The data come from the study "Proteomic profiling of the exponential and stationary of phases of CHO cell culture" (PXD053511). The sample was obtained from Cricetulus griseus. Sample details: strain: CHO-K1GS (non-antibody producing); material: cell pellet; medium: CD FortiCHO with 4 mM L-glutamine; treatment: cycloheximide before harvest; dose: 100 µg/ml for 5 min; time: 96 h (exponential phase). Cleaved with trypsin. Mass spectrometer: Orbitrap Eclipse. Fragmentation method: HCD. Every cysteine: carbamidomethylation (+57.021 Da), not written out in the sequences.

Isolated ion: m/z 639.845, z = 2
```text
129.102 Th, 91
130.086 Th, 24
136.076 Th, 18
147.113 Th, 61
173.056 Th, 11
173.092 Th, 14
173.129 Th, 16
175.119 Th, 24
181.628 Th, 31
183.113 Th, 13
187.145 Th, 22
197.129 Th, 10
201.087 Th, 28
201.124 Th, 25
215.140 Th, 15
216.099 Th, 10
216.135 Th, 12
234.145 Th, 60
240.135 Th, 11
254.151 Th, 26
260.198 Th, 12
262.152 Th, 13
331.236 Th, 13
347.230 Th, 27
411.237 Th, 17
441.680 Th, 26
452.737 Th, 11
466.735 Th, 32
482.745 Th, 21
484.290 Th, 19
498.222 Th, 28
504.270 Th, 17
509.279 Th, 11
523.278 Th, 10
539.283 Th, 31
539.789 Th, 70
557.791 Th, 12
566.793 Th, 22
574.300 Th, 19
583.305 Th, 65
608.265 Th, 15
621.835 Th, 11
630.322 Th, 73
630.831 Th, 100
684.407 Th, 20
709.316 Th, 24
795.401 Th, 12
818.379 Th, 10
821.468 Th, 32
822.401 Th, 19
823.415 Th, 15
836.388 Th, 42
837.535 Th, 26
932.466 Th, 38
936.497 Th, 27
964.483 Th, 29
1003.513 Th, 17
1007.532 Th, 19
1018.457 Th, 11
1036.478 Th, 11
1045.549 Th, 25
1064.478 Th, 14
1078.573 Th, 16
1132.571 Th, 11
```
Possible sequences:
1. LSAADHSLHLSK - 99%
Mods: none
Molecular formula: C55H91N17O18
Monoisotopic mass: 1277.6728 Da
Matched intensity: 52%
Bonds covered: 10 of 11
Source protein: thioredoxin-dependent peroxiredoxin (Prdx4, A0A9J7GJH0)
Protein positions: 70-81
Organism: Cricetulus griseus
Neutral mass: 1277.675 Da
Peak assignments:
```text
129.102 Th, 91 <y1-H2O>
130.086 Th, 24 <y1-NH3>
136.076 Th, 18 <?>
147.113 Th, 61 <y1>
173.056 Th, 11 <?>
173.092 Th, 14 <?>
173.129 Th, 16 <a2>
175.119 Th, 24 <?>
181.628 Th, 31 <?>
183.113 Th, 13 <b2-H2O>
187.145 Th, 22 <?>
197.129 Th, 10 <?>
201.087 Th, 28 <?>
201.124 Th, 25 <b2>
215.140 Th, 15 <?>
216.099 Th, 10 <?>
216.135 Th, 12 <y2-H2O>
234.145 Th, 60 <y2>
240.135 Th, 11 <?>
254.151 Th, 26 <b3-H2O>
260.198 Th, 12 <?>
262.152 Th, 13 <?>
331.236 Th, 13 <?>
347.230 Th, 27 <y3>
411.237 Th, 17 <y7++>
441.680 Th, 26 <?>
452.737 Th, 11 <?>
466.735 Th, 32 <b9++>
482.745 Th, 21 <?>
484.290 Th, 19 <y4>
498.222 Th, 28 <?>
504.270 Th, 17 <y9++>
509.279 Th, 11 <?>
523.278 Th, 10 <b10++>
539.283 Th, 31 <?>
539.789 Th, 70 <y10++>
557.791 Th, 12 <b11-H2O++>
566.793 Th, 22 <b11++>
574.300 Th, 19 <y11-H2O++>
583.305 Th, 65 <y11++>
608.265 Th, 15 <?>
621.835 Th, 11 <?>
630.322 Th, 73 <?>
630.831 Th, 100 <?>
684.407 Th, 20 <y6>
709.316 Th, 24 <?>
795.401 Th, 12 <b8>
818.379 Th, 10 <?>
821.468 Th, 32 <y7>
822.401 Th, 19 <?>
823.415 Th, 15 <?>
836.388 Th, 42 <?>
837.535 Th, 26 <?>
932.466 Th, 38 <b9>
936.497 Th, 27 <y8>
964.483 Th, 29 <?>
1003.513 Th, 17 <?>
1007.532 Th, 19 <y9>
1018.457 Th, 11 <?>
1036.478 Th, 11 <?>
1045.549 Th, 25 <b10>
1064.478 Th, 14 <?>
1078.573 Th, 16 <y10>
1132.571 Th, 11 <b11>
```